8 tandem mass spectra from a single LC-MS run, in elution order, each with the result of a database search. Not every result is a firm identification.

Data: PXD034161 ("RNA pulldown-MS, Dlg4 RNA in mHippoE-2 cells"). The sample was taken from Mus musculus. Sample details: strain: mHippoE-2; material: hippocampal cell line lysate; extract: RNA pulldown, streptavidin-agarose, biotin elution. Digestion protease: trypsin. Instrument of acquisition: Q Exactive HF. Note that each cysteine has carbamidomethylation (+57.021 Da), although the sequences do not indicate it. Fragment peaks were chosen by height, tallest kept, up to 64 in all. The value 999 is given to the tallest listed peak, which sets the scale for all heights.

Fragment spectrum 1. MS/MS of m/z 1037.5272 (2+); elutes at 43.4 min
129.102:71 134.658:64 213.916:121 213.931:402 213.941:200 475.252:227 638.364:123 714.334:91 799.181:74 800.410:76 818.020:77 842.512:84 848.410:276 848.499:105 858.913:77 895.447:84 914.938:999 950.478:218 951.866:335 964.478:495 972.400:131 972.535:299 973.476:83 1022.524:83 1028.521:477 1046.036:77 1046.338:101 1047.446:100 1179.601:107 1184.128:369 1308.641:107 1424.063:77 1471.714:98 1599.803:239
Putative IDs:
* SPSRPLPEVTDEYKNDVK (fairly confident)
Marked peaks: 475.252 y4; 895.447 y7; 638.364 b6; 1179.601 b11; 1308.641 b12; 1471.714 b13; 1599.803 b14; 800.410 b14(2+); 914.938 b16(2+); 964.478 b17(2+); 129.102 y1-H2O; 848.410 b15-H2O(2+); 1028.521 p-H2O(2+)

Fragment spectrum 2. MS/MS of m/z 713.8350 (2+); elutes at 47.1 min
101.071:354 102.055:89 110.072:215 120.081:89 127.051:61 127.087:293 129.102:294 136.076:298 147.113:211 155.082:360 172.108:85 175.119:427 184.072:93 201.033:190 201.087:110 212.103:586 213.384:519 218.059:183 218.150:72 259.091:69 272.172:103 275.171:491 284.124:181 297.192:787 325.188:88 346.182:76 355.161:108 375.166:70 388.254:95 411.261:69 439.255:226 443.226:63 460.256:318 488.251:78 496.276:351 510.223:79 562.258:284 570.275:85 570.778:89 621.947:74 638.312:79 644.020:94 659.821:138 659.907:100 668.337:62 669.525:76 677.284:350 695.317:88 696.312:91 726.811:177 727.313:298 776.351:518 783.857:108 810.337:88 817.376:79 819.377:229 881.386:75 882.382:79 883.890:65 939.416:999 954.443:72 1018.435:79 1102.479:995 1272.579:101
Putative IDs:
* GPGLYYVDSEGNR (confident)
Marked peaks: 175.119 y1; 346.182 y3; 562.258 y5; 677.284 y6; 776.351 y7; 939.416 y8; 1102.479 y9; 1272.579 y11; 155.082 b2; 212.103 b3; 325.188 b4; 488.251 b5; 127.087 a2; 297.192 a4; 460.256 a5; 102.055 immonium E; 136.076 immonium Y

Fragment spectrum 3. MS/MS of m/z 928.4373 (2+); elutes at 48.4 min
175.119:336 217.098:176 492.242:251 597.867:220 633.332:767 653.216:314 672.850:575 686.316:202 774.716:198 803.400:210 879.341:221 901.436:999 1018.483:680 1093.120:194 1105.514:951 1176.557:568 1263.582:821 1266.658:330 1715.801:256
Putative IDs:
* FSASSLSASGPESGVTTDR (fairly confident)
Marked peaks: 175.119 y1; 492.242 y4; 1018.483 y10; 1105.514 y11; 1176.557 y12; 1263.582 y13; 217.098 b2-H2O

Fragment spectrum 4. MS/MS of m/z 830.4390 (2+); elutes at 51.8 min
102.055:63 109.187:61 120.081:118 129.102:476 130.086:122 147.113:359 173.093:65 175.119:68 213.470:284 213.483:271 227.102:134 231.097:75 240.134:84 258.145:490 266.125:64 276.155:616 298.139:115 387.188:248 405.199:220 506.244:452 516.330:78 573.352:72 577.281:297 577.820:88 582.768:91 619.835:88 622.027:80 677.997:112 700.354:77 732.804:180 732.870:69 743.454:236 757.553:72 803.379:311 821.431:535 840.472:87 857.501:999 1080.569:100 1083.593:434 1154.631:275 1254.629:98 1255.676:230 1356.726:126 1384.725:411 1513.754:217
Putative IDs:
* SGKRTASAPNLATEEK (leaning)
* SGKRTASAPNLAETEK (doubtful)
Marked peaks (best match): 147.113 y1; 276.155 y2; 405.199 y3; 506.244 y4; 577.281 y5; 1083.593 b11; 1154.631 b12; 577.820 b12(2+); 1255.676 b13; 1384.725 b14; 1513.754 b15; 129.102 y1-H2O; 130.086 y1-NH3; 258.145 y2-H2O; 387.188 y3-H2O; 619.835 b13-NH3(2+); 1356.726 a14; 821.431 p-H2O(2+); 173.093 int(TA); 231.097 int(TE); 102.055 immonium E

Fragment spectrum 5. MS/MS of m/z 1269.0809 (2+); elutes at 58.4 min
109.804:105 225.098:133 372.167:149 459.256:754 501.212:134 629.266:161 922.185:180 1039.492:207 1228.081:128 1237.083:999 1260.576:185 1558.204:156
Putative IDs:
* SHFEQWGTLTDCVVM[Oxidation]RDPNTK (fairly confident)
Marked peaks: 459.256 y4; 225.098 b2; 372.167 b3; 501.212 b4; 629.266 b5; 1237.083 p-CH4SO(2+); 1260.576 p-NH3(2+)

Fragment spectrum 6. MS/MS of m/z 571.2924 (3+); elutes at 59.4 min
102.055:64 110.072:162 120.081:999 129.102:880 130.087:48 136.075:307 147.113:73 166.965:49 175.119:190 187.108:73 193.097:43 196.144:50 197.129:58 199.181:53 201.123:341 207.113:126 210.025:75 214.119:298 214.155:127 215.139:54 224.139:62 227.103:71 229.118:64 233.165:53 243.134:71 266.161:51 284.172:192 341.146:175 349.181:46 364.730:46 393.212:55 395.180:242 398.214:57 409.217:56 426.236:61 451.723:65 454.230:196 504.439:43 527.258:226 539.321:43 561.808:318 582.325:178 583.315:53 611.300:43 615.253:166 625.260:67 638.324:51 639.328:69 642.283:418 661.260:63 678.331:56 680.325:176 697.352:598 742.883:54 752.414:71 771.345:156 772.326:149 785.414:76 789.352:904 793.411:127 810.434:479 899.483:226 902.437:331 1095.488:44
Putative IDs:
* DLKPENLLFDENHK (confident)
Marked peaks: 147.113 y1; 284.172 y2; 398.214 y3; 527.258 y4; 642.283 y5; 789.352 y6; 395.180 y6(2+); 902.437 y7; 451.723 y7(2+); 678.331 y11(2+); 229.118 b2; 583.315 b5; 697.352 b6; 349.181 b6(2+); 810.434 b7; 129.102 y1-H2O; 130.087 y1-NH3; 266.161 y2-H2O; 625.260 y5-NH3; 771.345 y6-H2O; 772.326 y6-NH3; 680.325 b6-NH3; 793.411 b7-NH3; 201.123 a2; 227.103 int(PE); 341.146 int(PEN); 454.230 int(PENL); 102.055 immonium E; 110.072 immonium H; 120.081 immonium F

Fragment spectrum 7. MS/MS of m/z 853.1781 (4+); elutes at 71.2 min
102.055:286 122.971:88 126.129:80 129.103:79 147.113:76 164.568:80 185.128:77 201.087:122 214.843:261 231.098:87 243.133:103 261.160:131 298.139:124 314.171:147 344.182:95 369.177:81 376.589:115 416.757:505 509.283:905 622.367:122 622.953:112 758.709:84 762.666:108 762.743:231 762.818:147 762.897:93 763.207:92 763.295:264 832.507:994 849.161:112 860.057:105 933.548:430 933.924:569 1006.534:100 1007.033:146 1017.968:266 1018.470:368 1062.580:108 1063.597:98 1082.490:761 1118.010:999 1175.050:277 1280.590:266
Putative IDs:
* LFEDLKEDDRTVEM[Oxidation]EPAEAIETPLLPHQK (fairly confident)
Marked peaks: 147.113 y1; 509.283 y4; 622.367 y5; 832.507 y7; 416.757 y7(2+); 933.548 y8; 261.160 b2; 933.924 b15(2+); 622.953 b15(3+); 1017.968 b17(2+); 1082.490 b18(2+); 1118.010 b19(2+); 860.057 b22(3+); 129.103 y1-H2O; 1280.590 b22-H2O(2+); 185.128 int(AI); 201.087 int(AE); 231.098 int(ET); 243.133 int(IE); 298.139 int(EPA); 314.171 int(EAI); 344.182 int(IET); 369.177 int(PAEA); 102.055 immonium E; 1018.470 b17(2+) 13C

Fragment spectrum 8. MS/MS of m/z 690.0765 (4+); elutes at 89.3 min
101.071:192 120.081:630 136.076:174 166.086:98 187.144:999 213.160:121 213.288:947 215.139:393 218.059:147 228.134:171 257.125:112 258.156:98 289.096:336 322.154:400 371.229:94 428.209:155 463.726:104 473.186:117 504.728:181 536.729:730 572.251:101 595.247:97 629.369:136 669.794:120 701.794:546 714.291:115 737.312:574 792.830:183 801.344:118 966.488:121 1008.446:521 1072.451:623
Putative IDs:
* TIEDDLVSALVQAGCIPENHGTDM[Oxidation]R (fairly confident)
Marked peaks: 322.154 y2; 595.247 y5; 1072.451 y9; 536.729 y9(2+); 701.794 y12(2+); 737.312 y13(2+); 801.344 y14(2+); 215.139 b2; 258.156 y2-CH4SO; 714.291 y6-H2O; 1008.446 y9-CH4SO; 504.728 y9-CH4SO(2+); 669.794 y12-CH4SO(2+); 792.830 y14-NH3(2+); 187.144 a2; 213.160 int(LV); 218.059 int(GC); 228.134 int(VQ); 257.125 int(QAG); 289.096 int(AGC); 371.229 int(LVSA); 473.186 int(IEDD); 101.071 immonium Q